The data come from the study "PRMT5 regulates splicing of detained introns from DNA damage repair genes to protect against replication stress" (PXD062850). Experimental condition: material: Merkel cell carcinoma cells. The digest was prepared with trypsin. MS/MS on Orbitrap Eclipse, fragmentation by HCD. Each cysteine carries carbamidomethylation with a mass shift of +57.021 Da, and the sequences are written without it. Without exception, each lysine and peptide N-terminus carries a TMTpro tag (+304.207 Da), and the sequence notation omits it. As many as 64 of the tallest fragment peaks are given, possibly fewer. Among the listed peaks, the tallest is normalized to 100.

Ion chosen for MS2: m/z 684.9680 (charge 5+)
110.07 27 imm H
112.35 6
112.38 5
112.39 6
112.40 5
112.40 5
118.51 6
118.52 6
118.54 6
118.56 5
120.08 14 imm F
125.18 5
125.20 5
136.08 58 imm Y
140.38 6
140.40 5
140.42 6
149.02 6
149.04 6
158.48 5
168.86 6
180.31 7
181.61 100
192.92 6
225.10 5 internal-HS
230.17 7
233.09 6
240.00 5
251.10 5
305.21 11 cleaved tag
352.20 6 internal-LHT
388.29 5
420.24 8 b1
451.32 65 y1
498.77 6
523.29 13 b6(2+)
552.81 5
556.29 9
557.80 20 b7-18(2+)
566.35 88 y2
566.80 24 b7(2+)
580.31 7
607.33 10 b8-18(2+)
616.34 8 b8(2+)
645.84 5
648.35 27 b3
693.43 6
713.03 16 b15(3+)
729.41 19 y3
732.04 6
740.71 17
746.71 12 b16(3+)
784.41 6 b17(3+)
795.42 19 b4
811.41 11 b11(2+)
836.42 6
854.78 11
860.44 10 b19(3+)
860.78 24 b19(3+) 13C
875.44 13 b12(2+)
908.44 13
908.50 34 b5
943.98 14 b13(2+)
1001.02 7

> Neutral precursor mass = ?
In daltons, 3419.804, from (m/z − 1.00728) × 5.

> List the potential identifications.
* DLDFLHSVFQDQHLHTLLDLYDK, 0.99

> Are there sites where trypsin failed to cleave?
Zero missed sites.

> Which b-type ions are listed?
b1, b3, b4, b5, b6, b7, b8, b11, b12, b13, b15, b16, b17 and b19.

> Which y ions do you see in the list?
y1, y2 and y3.

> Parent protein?
Peripheral plasma membrane protein CASK (CASK, O14936), residues 367 to 389.